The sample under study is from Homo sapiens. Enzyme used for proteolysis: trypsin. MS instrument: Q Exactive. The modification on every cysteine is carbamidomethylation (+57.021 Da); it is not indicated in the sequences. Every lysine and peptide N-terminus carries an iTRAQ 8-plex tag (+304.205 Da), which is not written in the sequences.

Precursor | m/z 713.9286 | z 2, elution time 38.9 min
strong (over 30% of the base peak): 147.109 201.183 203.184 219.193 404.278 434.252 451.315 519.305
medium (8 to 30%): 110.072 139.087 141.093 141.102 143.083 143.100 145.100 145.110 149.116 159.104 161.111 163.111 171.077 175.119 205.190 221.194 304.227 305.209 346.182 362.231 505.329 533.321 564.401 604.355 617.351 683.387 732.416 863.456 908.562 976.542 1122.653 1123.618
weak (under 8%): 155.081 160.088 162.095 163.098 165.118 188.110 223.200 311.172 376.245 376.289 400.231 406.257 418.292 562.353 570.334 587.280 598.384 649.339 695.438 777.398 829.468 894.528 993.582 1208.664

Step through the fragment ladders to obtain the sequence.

The uncharged mass of the precursor at m/z 713.9286 (2+) is 1425.843 Da.

The y ladder begins at 19.018 (water plus a proton) and is read from the C-terminus:
y1 451.315: +432.297 = K(+304.21)
y2 564.401: +113.086 = L/I
y3 695.438: +131.037 = M
y5 894.528: +199.090 = perhaps A + Q (order unknown)
Mass difference, last y ion to MH+: 532.32 = perhaps D + L/I, or E + V, after taking off the terminal +304.21 (order unknown)

b ladder as read from the N-terminus, with a proton (1.007) as the base:
b1 434.252: +433.245 = E with the terminal +304.21
b2 533.321: +99.069 = V
b3 604.355: +71.034 = A
b4 732.416: +128.061 = Q
b5 863.456: +131.040 = M
b6 976.542: +113.086 = L/I
The whole peptide (MH+ - H2O) lies 432.30 above the last b ion, matching K(+304.21)

matched_peptide = EVAQMLK; calculated_mass = 1425.847 Da. The masses do not tell L from I, so that choice is not read from the ladders.

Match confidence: 98%
Marked peaks:
451.315 → y(1)
564.401 → y(2)
695.438 → y(3)
894.528 → y(5)
434.252 → b(1)
533.321 → b(2)
604.355 → b(3)
732.416 → b(4)
863.456 → b(5)
976.542 → b(6)
406.257 → a(1)
505.329 → a(2)
305.209 → whole tag